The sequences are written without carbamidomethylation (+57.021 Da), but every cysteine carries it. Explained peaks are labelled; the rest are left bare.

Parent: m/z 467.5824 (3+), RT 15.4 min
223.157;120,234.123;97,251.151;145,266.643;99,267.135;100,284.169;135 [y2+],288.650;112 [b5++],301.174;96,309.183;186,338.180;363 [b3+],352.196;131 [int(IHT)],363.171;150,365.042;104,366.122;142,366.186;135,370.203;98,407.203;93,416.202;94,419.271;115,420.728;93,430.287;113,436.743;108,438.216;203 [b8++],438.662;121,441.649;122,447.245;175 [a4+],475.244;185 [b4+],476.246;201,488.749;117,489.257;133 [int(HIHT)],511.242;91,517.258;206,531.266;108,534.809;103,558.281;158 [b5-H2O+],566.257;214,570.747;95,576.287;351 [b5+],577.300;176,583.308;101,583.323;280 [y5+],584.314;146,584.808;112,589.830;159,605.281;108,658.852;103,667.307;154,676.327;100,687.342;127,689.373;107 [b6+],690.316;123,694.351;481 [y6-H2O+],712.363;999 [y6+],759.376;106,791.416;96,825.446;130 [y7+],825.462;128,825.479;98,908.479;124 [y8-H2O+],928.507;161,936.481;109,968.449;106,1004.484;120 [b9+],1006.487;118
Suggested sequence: SHIHTLEGELHK [almost certain, 99%]
Modifications: none; Chemical formula: C61H97N19O19; Monoisotopic mass: 1399.7208 Da; Error: +3.2 ppm; Explained intensity: 42%; Cleavages seen: 8 of 11; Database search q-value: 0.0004; Neutral mass: 1399.725 Da

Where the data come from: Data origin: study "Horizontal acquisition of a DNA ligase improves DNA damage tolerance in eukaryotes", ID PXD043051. Biological source: Adineta vaga. Digestion enzyme: trypsin. Note that the instrument was timsTOF Pro.